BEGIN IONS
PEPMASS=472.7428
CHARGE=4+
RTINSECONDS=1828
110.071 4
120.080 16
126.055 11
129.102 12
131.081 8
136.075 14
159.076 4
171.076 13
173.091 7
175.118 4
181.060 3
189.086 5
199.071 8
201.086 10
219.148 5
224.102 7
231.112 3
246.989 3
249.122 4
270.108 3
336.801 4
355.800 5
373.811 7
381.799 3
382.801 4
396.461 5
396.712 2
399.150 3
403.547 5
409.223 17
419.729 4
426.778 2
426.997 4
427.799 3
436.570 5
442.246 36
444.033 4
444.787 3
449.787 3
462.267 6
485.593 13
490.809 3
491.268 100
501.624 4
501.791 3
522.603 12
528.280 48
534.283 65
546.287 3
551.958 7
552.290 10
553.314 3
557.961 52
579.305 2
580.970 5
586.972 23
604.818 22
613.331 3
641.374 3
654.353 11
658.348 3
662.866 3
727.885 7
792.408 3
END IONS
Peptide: ESAEFVCKRGYRLSSR, near certain
Theoretical neutral mass: 1886.9421 Da | Share of listed intensity explained: 65% | Bonds covered: 9 of 15 | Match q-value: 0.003 | Protein match: Complement factor H-related protein 1 (CFHR1, Q03591) | Organism: Homo sapiens | Measured neutral mass: 1886.942 Da | Residues whose order the peaks leave open: C7-R9, G10-R12, L13-S15
Peak assignments: 491.268 (y(12)+++) | 534.283 (y(13)+++) | 557.961 (y(14)+++) | 442.246 (y(11)+++) | 586.972 (y(15)+++) | 604.818 (y(10)-NH3++) | 409.223 (y(10)+++) | 120.080 (Imm-F) | 136.075 (Imm-Y) | 654.353 (y(11)-NH3++) | 201.086 (internal-AE) | 131.081 (internal-SA-CO) | 199.071 (b(2)-H2O) | 727.885 (y(12)-NH3++) | 173.091 (internal-AE-CO) | 462.267 (y(4)) | 189.086 (a(2)) | 175.118 (y(1)) | 159.076 (internal-SA) | 419.729 (y(7)++) | 399.150 (b(4)-H2O) | 553.314 (y(9)-NH3++) | 792.408 (y(13)-NH3++) | 662.866 (y(11)++) | 270.108 (b(3)-H2O) | 613.331 (y(10)++)

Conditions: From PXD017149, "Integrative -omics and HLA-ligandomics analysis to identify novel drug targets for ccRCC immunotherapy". The sample derives from Homo sapiens. Sample details: material: tumor tissue; clinical group: clear cell renal cell carcinoma; extract: HLA class II peptides (Tü39 and L243 immunoprecipitation). Protease treatment was omitted before the peptides were measured. Instrument and fragmentation method: LTQ Orbitrap, HCD.